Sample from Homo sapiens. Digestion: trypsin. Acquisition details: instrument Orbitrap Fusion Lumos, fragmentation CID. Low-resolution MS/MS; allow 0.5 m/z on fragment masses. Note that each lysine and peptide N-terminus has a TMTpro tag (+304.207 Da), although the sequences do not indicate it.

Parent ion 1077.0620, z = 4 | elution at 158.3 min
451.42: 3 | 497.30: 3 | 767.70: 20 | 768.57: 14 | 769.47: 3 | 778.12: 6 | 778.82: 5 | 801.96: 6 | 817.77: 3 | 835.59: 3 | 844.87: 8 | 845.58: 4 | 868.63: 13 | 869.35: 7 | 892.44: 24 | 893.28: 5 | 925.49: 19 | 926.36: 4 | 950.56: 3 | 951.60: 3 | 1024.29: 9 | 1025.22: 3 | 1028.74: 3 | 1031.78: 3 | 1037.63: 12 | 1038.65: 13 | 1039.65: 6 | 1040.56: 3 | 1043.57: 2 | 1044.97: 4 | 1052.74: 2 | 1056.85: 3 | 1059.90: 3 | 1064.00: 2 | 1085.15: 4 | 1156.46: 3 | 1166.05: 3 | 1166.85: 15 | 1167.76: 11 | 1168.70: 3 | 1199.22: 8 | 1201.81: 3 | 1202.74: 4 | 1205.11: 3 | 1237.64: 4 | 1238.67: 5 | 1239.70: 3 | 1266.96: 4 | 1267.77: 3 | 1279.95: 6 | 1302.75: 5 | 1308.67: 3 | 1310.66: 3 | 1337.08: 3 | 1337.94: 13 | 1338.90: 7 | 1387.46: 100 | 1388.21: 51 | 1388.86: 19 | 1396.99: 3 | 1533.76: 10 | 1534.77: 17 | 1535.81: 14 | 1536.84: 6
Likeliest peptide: GVVGFWPAQSIQDDIHLYAEAAVPQAAEPIATFYGLR, 90%
Modified residues: only the fixed ones
Mass error: -1.0 ppm
From protein: Methionine synthase (MTR, Q99707)
Residues: 1030-1066
Identified fragments:
451.42: 3 <n/a> | 497.30: 3 <n/a> | 767.70: 20 <y14++> | 768.57: 14 <n/a> | 769.47: 3 <n/a> | 778.12: 6 <n/a> | 778.82: 5 <n/a> | 801.96: 6 <n/a> | 817.77: 3 <n/a> | 835.59: 3 <n/a> | 844.87: 8 <n/a> | 845.58: 4 <n/a> | 868.63: 13 <n/a> | 869.35: 7 <n/a> | 892.44: 24 <n/a> | 893.28: 5 <n/a> | 925.49: 19 <n/a> | 926.36: 4 <n/a> | 950.56: 3 <b6> | 951.60: 3 <n/a> | 1024.29: 9 <n/a> | 1025.22: 3 <n/a> | 1028.74: 3 <n/a> | 1031.78: 3 <n/a> | 1037.63: 12 <y9> | 1038.65: 13 <n/a> | 1039.65: 6 <n/a> | 1040.56: 3 <n/a> | 1043.57: 2 <n/a> | 1044.97: 4 <n/a> | 1052.74: 2 <n/a> | 1056.85: 3 <n/a> | 1059.90: 3 <n/a> | 1064.00: 2 <n/a> | 1085.15: 4 <n/a> | 1156.46: 3 <n/a> | 1166.05: 3 <n/a> | 1166.85: 15 <y10> | 1167.76: 11 <y10 M+1> | 1168.70: 3 <n/a> | 1199.22: 8 <n/a> | 1201.81: 3 <b19++> | 1202.74: 4 <n/a> | 1205.11: 3 <n/a> | 1237.64: 4 <y11> | 1238.67: 5 <n/a> | 1239.70: 3 <n/a> | 1266.96: 4 <n/a> | 1267.77: 3 <n/a> | 1279.95: 6 <n/a> | 1302.75: 5 <n/a> | 1308.67: 3 <n/a> | 1310.66: 3 <n/a> | 1337.08: 3 <n/a> | 1337.94: 13 <n/a> | 1338.90: 7 <n/a> | 1387.46: 100 <n/a> | 1388.21: 51 <n/a> | 1388.86: 19 <n/a> | 1396.99: 3 <n/a> | 1533.76: 10 <y14> | 1534.77: 17 <b26++> | 1535.81: 14 <n/a> | 1536.84: 6 <n/a>